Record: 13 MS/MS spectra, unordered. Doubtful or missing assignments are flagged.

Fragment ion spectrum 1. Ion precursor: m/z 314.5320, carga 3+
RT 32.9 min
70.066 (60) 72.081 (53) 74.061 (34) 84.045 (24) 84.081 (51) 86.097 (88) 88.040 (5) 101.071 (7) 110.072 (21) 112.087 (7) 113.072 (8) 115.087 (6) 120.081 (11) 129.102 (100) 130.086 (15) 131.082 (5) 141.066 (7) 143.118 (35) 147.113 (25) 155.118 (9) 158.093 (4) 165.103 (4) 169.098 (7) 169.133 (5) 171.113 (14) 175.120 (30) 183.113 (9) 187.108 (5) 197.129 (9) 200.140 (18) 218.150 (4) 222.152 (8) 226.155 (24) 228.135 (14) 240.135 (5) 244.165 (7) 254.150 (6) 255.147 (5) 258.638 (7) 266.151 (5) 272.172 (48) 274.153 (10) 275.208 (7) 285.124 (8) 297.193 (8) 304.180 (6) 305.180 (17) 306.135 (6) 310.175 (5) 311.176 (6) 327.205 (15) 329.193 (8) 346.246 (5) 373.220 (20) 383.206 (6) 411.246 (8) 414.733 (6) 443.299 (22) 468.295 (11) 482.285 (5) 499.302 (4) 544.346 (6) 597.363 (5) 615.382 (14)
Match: (+57.02)-VAVATPAKK [likely]
Neutral mass: 940.574 Da
Interpreted peaks: 70.07 [immonium P] | 72.08 [immonium V] | 74.06 [y1++] | 84.08 [immonium K-NH3] | 129.10 [a1] | 130.09 [y1-NH3] | 147.11 [y1] | 200.14 [a2] | 222.15 [y4++] | 228.14 [b2] | 275.21 [y2] | 297.19 [internal PAK] | 327.21 [b3] | 346.25 [y3] | 443.30 [y4] | 544.35 [y5] | 615.38 [y6]

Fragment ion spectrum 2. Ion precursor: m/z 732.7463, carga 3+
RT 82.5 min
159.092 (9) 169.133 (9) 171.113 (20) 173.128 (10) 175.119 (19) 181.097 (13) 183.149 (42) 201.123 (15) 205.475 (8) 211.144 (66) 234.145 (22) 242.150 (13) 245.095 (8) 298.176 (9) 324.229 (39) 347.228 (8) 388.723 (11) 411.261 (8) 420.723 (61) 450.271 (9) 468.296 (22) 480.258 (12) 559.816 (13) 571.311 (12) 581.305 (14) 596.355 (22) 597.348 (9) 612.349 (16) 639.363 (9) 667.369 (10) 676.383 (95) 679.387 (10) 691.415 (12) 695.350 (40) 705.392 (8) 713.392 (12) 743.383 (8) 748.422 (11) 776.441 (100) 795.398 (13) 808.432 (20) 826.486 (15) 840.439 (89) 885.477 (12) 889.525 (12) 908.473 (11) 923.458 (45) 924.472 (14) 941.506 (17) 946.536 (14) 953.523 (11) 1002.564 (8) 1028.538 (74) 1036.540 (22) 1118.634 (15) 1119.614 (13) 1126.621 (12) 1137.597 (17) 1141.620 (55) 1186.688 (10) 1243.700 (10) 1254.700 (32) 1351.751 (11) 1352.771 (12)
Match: VAAPVGPVGPTPTVLPM(+15.99)GAPVPR [near certain]
Backbone bonds with an ion: 11 of 22
Neutral mass: 2195.217 Da
Interpreted peaks: 171.11 [b2] | 175.12 [y1] | 242.15 [b3] | 298.18 [internal PTV] | 388.72 [y8-CH4SO++] | 411.26 [internal PTVL] | 420.72 [y8++] | 450.27 [internal PVGPV] | 468.30 [y4] | 596.36 [y6] | 667.37 [y13-H2O++] | 676.38 [y13++] | 679.39 [y7-CH4SO] | 691.42 [b8] | 743.38 [y7] | 776.44 [y8-CH4SO] | 840.44 [y8] | 889.53 [y9-CH4SO] | 946.54 [b11] | 953.52 [y9] | 1126.62 [b13-H2O] | 1186.69 [y12-CH4SO] | 1243.70 [b14] | 1351.75 [y13]

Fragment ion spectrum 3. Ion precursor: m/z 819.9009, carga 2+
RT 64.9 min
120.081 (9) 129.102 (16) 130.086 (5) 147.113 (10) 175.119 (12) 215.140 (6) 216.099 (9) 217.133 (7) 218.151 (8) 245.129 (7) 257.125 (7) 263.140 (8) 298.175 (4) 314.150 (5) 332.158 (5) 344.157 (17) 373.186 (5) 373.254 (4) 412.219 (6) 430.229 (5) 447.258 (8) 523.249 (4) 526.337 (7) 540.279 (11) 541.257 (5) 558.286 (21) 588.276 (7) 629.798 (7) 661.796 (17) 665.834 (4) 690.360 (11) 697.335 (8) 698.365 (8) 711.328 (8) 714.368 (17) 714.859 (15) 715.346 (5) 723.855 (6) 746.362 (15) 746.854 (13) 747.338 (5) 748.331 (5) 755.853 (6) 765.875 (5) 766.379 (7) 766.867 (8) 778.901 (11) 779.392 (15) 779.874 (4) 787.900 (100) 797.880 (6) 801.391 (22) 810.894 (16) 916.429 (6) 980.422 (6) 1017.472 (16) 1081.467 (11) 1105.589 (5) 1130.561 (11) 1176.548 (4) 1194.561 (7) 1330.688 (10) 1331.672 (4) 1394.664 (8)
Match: FPSLLTHNENM(+15.99)VAK plus a sodium ion in place of a proton (+21.982 Da), site not determined [very likely]
Neutral mass: 1637.787 Da
Interpreted peaks: 120.08 [immonium F] | 129.10 [y1-H2O] | 130.09 [y1-NH3] | 147.11 [y1] | 217.13 [a2] | 218.15 [y2] | 245.13 [b2] | 298.18 [internal PSL] | 314.15 [b3-H2O] | 332.16 [b3] | 588.28 [b10++] | 661.80 [b11++] | 711.33 [b12++] | 714.37 [y13-CH4SO++] | 746.36 [y13++] | 746.85 [b13++] | 787.90 [parent-CH4SO++] | 810.89 [parent-H2O++] | 916.43 [y8-CH4SO] | 980.42 [y8] | 1017.47 [y9-CH4SO] | 1081.47 [y9] | 1130.56 [y10-CH4SO] | 1176.55 [y10-H2O] | 1194.56 [y10] | 1394.66 [y12]

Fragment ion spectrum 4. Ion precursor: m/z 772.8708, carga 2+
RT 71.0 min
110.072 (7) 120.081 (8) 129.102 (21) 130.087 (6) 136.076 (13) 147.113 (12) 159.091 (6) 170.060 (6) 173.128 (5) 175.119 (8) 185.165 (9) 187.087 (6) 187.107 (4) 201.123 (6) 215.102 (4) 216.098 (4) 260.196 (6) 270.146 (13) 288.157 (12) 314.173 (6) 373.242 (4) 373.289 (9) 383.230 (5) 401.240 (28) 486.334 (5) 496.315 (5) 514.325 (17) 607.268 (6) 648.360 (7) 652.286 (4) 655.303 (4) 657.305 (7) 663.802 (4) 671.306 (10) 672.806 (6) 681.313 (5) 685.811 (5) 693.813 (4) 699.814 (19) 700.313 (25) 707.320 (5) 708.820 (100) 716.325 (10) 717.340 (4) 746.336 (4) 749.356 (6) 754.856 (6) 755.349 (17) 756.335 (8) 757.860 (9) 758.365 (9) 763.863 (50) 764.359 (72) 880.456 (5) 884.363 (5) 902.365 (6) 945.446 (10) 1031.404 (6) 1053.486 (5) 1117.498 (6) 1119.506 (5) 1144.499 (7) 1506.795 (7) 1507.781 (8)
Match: ISSLLEEQFQQGK, carrying a calcium ion in place of two protons (+37.947 Da) at an undetermined site [very likely]
Neutral mass: 1543.727 Da
Interpreted peaks: 120.08 [immonium F] | 129.10 [y1-H2O] | 130.09 [y1-NH3] | 147.11 [y1] | 173.13 [a2] | 187.11 [y2-NH3] | 201.12 [b2] | 270.15 [b3-H2O] | 288.16 [b3] | 373.24 [a4] | 383.23 [b4-H2O] | 401.24 [b4] | 496.32 [b5-H2O] | 514.33 [b5] | 663.80 [y11-H2O++] | 672.81 [y11++] | 681.31 [b6] | 707.32 [y12-H2O++] | 716.33 [y12++] | 763.86 [parent-H2O++] | 764.36 [parent-NH3++] | 1031.40 [y8] | 1144.50 [y9]

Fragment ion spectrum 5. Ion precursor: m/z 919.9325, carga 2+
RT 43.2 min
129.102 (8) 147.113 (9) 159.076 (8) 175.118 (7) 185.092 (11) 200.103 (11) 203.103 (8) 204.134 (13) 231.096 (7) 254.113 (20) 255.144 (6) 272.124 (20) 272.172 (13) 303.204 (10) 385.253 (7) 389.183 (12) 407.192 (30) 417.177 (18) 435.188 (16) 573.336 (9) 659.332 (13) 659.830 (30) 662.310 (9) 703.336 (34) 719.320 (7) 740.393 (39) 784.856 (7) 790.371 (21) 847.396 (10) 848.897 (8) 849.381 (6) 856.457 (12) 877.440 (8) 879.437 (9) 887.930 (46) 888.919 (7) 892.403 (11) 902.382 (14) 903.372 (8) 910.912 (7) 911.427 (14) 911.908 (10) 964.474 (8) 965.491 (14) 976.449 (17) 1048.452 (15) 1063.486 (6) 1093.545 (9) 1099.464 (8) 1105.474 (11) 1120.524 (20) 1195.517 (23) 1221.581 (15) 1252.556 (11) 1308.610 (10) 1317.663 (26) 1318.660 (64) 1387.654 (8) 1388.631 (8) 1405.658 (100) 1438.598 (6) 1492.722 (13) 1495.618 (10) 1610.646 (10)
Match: AAGM(+15.99)SSPGAQ(+0.98)SHPEELPR [likely] / AAGM(+15.99)SSPGAQSHPEELPR at M+1 [long shot]
Neutral mass: 1837.850 Da
Interpreted peaks for the first candidate: 175.12 [y1] | 185.09 [internal SP] | 200.10 [b3] | 254.11 [internal SSP-H2O] | 255.14 [y2-NH3] | 272.12 [internal SSP] | 272.17 [y2] | 385.25 [y3] | 659.83 [y12++] | 703.34 [y13++] | 740.39 [y6] | 848.90 [y16++] | 877.44 [y7] | 910.91 [parent-H2O++] | 964.47 [y8] | 1093.55 [y9] | 1099.46 [b12] | 1221.58 [y11] | 1318.66 [y12] | 1387.65 [y13-H2O] | 1388.63 [y13-NH3] | 1405.66 [y13] | 1492.72 [y14]

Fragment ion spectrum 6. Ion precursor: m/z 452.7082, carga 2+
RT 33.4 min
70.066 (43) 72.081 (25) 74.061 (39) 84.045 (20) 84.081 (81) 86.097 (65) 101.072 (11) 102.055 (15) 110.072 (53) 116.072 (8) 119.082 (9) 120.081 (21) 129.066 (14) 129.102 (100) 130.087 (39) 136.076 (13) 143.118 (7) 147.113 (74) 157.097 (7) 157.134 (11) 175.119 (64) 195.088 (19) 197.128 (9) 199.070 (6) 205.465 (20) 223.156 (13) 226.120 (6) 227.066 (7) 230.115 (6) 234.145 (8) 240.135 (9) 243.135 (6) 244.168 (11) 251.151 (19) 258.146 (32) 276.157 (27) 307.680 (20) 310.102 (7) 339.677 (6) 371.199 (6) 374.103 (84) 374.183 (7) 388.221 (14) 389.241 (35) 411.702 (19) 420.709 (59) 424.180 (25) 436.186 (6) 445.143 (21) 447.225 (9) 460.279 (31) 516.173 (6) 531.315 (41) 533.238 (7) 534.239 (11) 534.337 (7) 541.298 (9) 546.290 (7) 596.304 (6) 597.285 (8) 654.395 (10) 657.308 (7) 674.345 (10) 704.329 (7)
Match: (-18.01)-EDM(+15.99)AALEK [likely]
Neutral mass: 903.402 Da
Interpreted peaks: 84.05 [a1] | 84.08 [immonium K-NH3] | 86.10 [immonium L/I] | 102.06 [immonium E] | 129.10 [y1-H2O] | 130.09 [y1-NH3] | 147.11 [y1] | 199.07 [a2] | 227.07 [b2] | 258.15 [y2-H2O] | 276.16 [y2] | 307.68 [y6-CH4SO++] | 310.10 [b3-CH4SO] | 339.68 [y6++] | 374.10 [b3] | 389.24 [y3] | 420.71 [parent-CH4SO++] | 445.14 [b4] | 460.28 [y4] | 516.17 [b5] | 531.32 [y5]

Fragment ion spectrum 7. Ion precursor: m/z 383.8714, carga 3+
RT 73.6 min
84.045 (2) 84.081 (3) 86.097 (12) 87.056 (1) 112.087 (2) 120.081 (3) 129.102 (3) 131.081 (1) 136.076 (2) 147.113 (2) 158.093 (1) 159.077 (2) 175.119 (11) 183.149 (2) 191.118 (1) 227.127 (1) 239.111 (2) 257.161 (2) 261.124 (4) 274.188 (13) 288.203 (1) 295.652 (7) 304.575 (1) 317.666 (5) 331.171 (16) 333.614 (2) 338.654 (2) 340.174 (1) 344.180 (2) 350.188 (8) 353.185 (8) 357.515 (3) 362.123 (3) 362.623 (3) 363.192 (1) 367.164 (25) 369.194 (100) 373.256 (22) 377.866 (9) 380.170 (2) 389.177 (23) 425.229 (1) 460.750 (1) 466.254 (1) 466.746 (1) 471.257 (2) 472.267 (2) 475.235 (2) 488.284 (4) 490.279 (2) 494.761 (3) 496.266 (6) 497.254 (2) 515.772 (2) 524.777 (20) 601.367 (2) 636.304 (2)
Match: unknown
Neutral mass: 1148.592 Da

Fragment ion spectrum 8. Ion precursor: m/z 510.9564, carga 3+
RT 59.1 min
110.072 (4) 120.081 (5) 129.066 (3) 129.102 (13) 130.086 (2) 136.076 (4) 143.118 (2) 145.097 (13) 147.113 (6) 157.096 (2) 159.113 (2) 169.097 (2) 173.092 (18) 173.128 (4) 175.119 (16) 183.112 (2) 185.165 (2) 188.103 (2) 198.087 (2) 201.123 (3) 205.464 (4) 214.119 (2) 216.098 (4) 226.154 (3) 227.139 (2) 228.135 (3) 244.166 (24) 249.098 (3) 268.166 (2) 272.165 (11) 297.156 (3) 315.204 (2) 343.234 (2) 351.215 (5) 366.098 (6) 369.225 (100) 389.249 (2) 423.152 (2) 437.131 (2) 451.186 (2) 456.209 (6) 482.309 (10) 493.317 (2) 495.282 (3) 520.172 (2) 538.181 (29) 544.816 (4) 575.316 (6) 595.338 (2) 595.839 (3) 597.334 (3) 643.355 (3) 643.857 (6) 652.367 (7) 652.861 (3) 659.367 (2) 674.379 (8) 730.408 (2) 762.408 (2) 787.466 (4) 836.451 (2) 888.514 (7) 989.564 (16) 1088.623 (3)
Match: AGVNTVTTLVE(+57.02)NKK [likely]
Neutral mass: 1529.847 Da
Interpreted peaks: 129.07 [b2] | 129.10 [y1-H2O] | 130.09 [y1-NH3] | 147.11 [y1] | 228.14 [b3] | 389.25 [y3] | 495.28 [y8++] | 544.82 [y9++] | 575.32 [y4] | 595.34 [y10++] | 595.84 [y10++ isotope] | 643.36 [y11-H2O++] | 643.86 [y11-NH3++] | 652.37 [y11++] | 674.38 [y5] | 730.41 [y13++] | 787.47 [y6] | 888.51 [y7] | 989.56 [y8] | 1088.62 [y9]

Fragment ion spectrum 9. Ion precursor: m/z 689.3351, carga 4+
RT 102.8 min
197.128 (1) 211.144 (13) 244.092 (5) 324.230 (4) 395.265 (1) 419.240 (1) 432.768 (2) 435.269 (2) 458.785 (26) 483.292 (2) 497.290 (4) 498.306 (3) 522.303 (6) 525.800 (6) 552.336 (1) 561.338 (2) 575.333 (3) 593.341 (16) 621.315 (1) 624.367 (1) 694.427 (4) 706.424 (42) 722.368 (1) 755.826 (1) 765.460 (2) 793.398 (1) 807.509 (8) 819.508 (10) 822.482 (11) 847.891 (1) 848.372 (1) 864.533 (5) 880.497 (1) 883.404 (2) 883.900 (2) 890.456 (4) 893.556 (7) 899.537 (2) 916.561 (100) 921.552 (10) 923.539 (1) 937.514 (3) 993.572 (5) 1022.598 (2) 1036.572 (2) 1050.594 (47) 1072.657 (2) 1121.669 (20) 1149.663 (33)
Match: HSQDLAFLSMLNDIAAVPATAMPFR and a potassium ion in place of a proton (+37.956 Da), position not fixed by the fragments [toss-up]
Neutral mass: 2753.311 Da
Interpreted peaks: 419.24 [y3] | 621.32 [y5] | 722.37 [y6] | 755.83 [b13++] | 793.40 [y7] | 847.89 [b15++] | 883.40 [b16++] | 883.90 [b16++ isotope] | 890.46 [y8]

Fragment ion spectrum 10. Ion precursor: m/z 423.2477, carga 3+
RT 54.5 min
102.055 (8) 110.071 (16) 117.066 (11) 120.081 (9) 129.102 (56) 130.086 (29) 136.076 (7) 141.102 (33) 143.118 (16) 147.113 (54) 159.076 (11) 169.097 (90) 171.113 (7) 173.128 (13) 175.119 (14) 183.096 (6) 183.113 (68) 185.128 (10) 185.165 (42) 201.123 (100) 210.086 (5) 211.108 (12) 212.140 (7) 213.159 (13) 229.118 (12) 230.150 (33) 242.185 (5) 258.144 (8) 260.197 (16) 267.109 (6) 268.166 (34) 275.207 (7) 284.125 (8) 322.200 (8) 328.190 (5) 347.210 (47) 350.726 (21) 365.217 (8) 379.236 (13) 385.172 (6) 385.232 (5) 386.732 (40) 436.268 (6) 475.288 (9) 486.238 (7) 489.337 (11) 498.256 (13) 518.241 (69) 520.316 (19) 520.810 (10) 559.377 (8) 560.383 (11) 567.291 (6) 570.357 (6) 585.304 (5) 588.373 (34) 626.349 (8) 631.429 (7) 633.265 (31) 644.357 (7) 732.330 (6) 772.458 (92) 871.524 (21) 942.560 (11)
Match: EVPAVPE(+57.02)TLKK [likely]
Neutral mass: 1266.721 Da
Interpreted peaks: 102.06 [a1] | 129.10 [y1-H2O] | 130.09 [y1-NH3] | 147.11 [y1] | 201.12 [a2] | 211.11 [b2-H2O] | 229.12 [b2] | 268.17 [internal VPA] | 275.21 [y2] | 347.21 [y9+++] | 365.22 [internal PAVP] | 385.17 [internal PE(+57.02)T] | 386.73 [y6++] | 436.27 [y7++] | 489.34 [y4] | 498.26 [internal PE(+57.02)TL] | 520.32 [y9++] | 626.35 [internal PE(+57.02)TLK] | 772.46 [y6] | 871.52 [y7] | 942.56 [y8]

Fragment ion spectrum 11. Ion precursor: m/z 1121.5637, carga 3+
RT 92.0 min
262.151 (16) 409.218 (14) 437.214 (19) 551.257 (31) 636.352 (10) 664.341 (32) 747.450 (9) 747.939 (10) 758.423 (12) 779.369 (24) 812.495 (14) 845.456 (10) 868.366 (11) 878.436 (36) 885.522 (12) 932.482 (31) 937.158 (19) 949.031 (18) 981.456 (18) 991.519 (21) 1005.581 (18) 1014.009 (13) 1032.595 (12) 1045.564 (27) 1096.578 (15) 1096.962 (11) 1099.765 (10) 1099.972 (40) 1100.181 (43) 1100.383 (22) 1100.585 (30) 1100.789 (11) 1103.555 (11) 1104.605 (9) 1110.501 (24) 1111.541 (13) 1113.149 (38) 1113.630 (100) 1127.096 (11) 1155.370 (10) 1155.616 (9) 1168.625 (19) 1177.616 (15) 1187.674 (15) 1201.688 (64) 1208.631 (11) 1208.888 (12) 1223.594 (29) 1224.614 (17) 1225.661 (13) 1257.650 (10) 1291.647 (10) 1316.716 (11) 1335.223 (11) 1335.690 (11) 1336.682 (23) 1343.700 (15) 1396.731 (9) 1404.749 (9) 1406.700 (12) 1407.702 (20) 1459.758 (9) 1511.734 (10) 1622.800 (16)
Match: IVKPNGEKPDEFESGISQALLELEM(+31.99)NSDLK [long shot]
Neutral mass: 3361.669 Da
Interpreted peaks: 868.37 [y7] | 981.46 [y8] | 1014.01 [b19++] | 1110.50 [y9] | 1127.10 [b21++] | 1223.59 [y10] | 1336.68 [y11] | 1407.70 [y12] | 1511.73 [y27++] | 1622.80 [y14]

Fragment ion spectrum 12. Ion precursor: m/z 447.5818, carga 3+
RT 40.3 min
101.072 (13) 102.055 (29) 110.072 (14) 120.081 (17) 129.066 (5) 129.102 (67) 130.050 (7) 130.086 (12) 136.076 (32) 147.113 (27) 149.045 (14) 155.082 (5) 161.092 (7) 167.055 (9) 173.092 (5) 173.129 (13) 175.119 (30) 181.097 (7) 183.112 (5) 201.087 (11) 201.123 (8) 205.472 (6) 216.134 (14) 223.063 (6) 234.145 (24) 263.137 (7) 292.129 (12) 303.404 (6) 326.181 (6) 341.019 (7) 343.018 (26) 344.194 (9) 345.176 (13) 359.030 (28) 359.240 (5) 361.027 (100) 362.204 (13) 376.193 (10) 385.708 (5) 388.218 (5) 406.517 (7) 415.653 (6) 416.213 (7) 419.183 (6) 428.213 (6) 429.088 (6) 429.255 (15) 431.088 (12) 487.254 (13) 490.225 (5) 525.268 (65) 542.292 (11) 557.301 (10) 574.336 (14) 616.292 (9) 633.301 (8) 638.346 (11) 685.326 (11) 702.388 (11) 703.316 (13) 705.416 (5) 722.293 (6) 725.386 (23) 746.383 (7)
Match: (+57.02)-TKTPGPGAQSALR [toss-up] / TK(+57.02)TPGPGAQSALR [long shot]
Neutral mass: 1339.724 Da
Interpreted peaks for the first candidate: 101.07 [immonium Q] | 175.12 [y1] | 263.14 [b5-NH3++] | 359.24 [y3] | 388.22 [b3] | 525.27 [b5-NH3] | 542.29 [b5] | 557.30 [y5-NH3] | 574.34 [y5] | 702.39 [y7]

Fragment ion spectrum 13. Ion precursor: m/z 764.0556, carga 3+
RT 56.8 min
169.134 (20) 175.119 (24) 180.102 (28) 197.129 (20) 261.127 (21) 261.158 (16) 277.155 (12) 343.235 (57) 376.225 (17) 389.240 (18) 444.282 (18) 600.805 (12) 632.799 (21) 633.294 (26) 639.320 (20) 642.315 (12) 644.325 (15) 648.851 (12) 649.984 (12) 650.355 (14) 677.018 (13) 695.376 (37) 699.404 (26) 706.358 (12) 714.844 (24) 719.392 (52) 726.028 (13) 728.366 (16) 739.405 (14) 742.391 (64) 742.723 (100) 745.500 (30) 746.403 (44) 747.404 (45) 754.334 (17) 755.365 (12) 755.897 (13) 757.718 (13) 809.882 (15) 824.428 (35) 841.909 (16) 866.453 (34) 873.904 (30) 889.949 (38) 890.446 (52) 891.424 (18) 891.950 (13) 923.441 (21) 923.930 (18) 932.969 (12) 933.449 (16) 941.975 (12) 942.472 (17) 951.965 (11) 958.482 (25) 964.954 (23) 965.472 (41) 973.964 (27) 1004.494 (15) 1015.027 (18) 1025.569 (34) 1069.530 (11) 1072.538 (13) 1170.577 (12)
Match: LM(+15.99)LHMHVDRDPQEQVTPVK at M+1 [near certain]
Backbone bonds with an ion: 13 of 18
Neutral mass: 2289.145 Da (M+1 peak)
Interpreted peaks: 197.13 [b2-CH4SO] | 261.13 [b2] | 343.24 [y3] | 444.28 [y4] | 632.80 [b10++] | 639.32 [y16+++] | 642.32 [b5] | 648.85 [y11++] | 677.02 [y17+++] | 706.36 [y12++] | 726.03 [y18+++] | 742.39 [parent-CH4SO+++] | 742.72 [parent-CH4SO+++ isotope] | 755.90 [y13++] | 757.72 [parent-H2O+++] | 809.88 [b13++] | 824.43 [y14++] | 873.90 [b14++] | 889.95 [y15++] | 890.45 [y15++ isotope] | 923.44 [b15++] | 958.48 [y16++] | 964.95 [b16-H2O++] | 973.96 [b16++] | 1015.03 [y17++] | 1025.57 [y9]

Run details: The sample under study is from Homo sapiens. Proteins were subjected to digestion with trypsin. The measurements used Q Exactive HF as the mass spectrometer and HCD for fragmentation.